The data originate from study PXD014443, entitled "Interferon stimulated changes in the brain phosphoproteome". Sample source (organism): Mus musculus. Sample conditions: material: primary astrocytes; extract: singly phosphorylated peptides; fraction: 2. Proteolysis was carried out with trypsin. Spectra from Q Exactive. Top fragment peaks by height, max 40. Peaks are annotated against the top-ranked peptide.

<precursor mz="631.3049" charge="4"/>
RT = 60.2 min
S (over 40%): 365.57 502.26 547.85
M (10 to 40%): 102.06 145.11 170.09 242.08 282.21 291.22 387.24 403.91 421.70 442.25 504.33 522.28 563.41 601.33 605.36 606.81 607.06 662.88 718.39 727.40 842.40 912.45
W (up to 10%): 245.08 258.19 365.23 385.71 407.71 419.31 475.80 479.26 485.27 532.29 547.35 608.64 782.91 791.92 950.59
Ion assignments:
y1+ +K(+144.10)	291.22
y2+ +K(+144.10)	563.41
y2++	282.21
y5++ +GK(+144.10)D	504.33
y6++ +S	547.85
y6+++	365.57
y7++ +D	605.36
y7+++	403.91
y8++ +D	662.88
y8+++	442.25
y9++ +E	727.40
y9+++	485.27
y10++ +E	791.92
b1+ +(+144.10)-I	258.19
b2+ +E	387.24
b3+ +D	502.26
b4+ +V	601.33
y9-H2O++	718.39
y10-H2O++	782.91
y13-H3PO4++	912.45
b7-H3PO4+	842.40
p-H3PO4++++	606.81
ED internal	245.08
DSGK(+144.10) internal	532.29
imm E	102.06
cleaved tag	145.11
p-H3PO4++++ iso1	607.06
Possible peptides:
1. (+144.10)-IEDVGS(+79.97)DEEDDSGK(+144.10)DK(+144.10)K(+144.10) (confidence 99%)
Modifications: an iTRAQ 4-plex tag on the N-terminus, phosphorylation on S6, an iTRAQ 4-plex tag on K14, an iTRAQ 4-plex tag on K16 and an iTRAQ 4-plex tag on K17
Chemical formula: C90[13C]12H169N24[15N]4O43P
Monoisotopic mass: 2521.1920 Da
Error: -0.6 ppm
Backbone bonds with an ion: 12 of 16
Organism: Mus musculus
Precursor neutral mass: 2521.190 Da
Stretches of unproven order: G5-D7, G13-D15